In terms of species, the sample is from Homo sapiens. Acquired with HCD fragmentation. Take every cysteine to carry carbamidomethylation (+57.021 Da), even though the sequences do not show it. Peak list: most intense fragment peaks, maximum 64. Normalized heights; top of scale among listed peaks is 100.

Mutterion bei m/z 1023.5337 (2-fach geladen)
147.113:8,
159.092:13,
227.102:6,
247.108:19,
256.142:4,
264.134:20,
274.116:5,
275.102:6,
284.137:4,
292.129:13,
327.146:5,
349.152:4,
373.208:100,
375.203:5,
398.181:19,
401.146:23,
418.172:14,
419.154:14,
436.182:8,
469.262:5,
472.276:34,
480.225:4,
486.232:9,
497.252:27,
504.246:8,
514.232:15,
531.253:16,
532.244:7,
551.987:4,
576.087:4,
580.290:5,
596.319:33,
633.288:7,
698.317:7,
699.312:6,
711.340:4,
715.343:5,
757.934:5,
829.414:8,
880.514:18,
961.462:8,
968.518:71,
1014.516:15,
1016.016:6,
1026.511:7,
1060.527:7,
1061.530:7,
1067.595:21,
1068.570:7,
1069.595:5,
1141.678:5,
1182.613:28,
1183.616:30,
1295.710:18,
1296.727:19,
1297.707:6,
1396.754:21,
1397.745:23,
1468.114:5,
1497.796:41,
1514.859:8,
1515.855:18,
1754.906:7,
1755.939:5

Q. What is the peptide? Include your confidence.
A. QYGSITTIDVPWNVVPEK (secure, 99%)

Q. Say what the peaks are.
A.
- y3, 373.21
- y8, 968.52
- y13, 1497.80
- y4, 472.28
- int. PWNVV, 596.32
- y10 13C, 1183.62
- y10, 1182.61
- int. VPWN, 497.25
- y9, 1067.60
- y12, 1396.75
- a2, 264.13
- int. PWN, 398.18
- y11, 1295.71
- b5-H2O, 531.25
- prec-H2O 2+, 1014.52
- b4-H2O, 418.17
- b4-NH3, 419.15
- b2, 292.13
- imm(W), 159.09
- b4, 436.18
- y1, 147.11
- b9-H2O, 961.46
- b10-H2O 13C, 1061.53
- b6-NH3, 633.29
- b10-H2O, 1060.53
- b5-NH3, 532.24
- b2-NH3, 275.10
- int. PE, 227.10
- b2-H2O, 274.12
- b3, 349.15
- int. PW, 284.14
- int. PW-CO, 256.14

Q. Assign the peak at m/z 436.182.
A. What appears at m/z 436.182 is b4, namely the first 4 residues (QYGS), charge 1+.

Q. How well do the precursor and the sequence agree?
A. The computed m/z is 1023.5308; the error is therefore +2.9 ppm.

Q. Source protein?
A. von Willebrand factor (VWF, P04275), residues 1734 to 1751.

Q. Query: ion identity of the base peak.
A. m/z 373.208 is assigned as y3, that is, the last 3 residues (PEK), charge 1+.